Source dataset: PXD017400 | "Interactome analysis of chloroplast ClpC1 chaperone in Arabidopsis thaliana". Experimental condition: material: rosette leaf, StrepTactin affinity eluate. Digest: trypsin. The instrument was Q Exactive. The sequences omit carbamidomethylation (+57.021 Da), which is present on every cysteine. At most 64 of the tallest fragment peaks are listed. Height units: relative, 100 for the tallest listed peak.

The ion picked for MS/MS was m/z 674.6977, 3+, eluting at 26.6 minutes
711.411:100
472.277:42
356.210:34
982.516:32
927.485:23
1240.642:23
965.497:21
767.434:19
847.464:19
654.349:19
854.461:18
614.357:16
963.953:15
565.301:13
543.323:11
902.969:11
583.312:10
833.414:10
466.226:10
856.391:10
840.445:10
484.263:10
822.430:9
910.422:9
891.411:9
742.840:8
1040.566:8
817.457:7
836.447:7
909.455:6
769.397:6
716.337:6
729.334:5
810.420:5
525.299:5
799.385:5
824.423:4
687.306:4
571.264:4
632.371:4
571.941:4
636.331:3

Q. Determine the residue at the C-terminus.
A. K (lysine).

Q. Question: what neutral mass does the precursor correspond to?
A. 2021.071 Da, from (m/z − 1.00728) × 3.

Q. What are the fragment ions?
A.
- y4, 472.277
- y5, 543.323
- y6, 614.357
- y7, 711.411
- y7²⁺, 356.210
- y8, 840.445
- y9, 927.485
- y10, 1040.566
- y12, 1240.642
- y16²⁺, 847.464
- b9, 982.516
- b16²⁺, 824.423
- y5-H2O, 525.299
- y8-H2O, 822.430
- y9-H2O, 909.455
- y17-NH3²⁺, 902.969
- b8-NH3, 836.447
- b9-NH3, 965.497
- b11-NH3²⁺, 583.312
- PAAPEV internal, 565.301
- PEKVAE internal, 654.349

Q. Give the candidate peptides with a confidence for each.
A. SLQPEKVAELSEPAAPEVK, 99%

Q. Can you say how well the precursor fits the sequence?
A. The error is +1.6 ppm relative to the theoretical m/z of 674.6966.

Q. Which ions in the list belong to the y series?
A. y4, y5, y6, y7, y8, y9, y10, y12 and y16.

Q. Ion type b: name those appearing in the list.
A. b9 and b16.